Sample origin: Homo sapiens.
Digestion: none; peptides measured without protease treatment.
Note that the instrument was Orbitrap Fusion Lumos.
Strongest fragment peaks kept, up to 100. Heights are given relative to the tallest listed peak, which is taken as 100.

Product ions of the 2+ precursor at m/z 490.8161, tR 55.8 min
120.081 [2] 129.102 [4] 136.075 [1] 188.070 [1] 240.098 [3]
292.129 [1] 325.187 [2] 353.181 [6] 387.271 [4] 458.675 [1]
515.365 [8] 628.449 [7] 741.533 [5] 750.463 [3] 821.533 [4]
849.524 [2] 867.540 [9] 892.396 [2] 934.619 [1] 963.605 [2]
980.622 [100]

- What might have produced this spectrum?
  1. (-17.03)-QQLLKRVL	firm, 99%

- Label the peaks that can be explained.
  980.62 is precursor, 515.37 is y4, 628.45 is y5, 353.18 is b3, 741.53 is y6, 387.27 is y3, 821.53 is a7, 750.46 is b6, 240.10 is b2, 849.52 is b7, 325.19 is a3

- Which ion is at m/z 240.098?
  The signal at m/z 240.098 is annotated b2: the first 2 residues (QQ), charge 1+.

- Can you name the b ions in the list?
  b2, b3, b6 and b7.

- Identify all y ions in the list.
  y3, y4, y5 and y6.

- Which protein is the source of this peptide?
  RNA polymerase II elongation factor ELL (ELL, P55199), residues 281 to 288.